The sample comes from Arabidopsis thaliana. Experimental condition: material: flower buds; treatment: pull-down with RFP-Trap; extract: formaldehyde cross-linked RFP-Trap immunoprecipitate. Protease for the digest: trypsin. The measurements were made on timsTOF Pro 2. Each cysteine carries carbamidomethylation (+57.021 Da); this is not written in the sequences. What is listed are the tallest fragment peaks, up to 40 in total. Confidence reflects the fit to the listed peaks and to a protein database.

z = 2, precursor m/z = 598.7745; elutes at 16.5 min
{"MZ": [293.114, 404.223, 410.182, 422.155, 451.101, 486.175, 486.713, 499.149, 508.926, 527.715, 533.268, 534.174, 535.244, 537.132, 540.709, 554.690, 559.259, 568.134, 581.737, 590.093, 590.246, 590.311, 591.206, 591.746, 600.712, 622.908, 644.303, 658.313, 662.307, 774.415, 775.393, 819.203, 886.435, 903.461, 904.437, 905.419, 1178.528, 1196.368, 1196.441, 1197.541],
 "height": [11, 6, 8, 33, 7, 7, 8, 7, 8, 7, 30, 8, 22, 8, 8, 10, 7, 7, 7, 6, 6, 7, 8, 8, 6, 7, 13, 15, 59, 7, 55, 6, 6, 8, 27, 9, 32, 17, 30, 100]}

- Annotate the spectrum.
  y4+ 404.223
y5+ 533.268
y6+ 662.307
y7+ 775.393
y8+ 904.437
b2+ 293.114
b3+ 422.155
b4+ 535.244
y6-H2O+ 644.303
y8-H2O+ 886.435

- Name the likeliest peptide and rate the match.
  YEELQ[Deamidated]Q[Deamidated]TAGR
Match confidence: very high

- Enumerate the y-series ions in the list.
  y4, y5, y6, y7 and y8.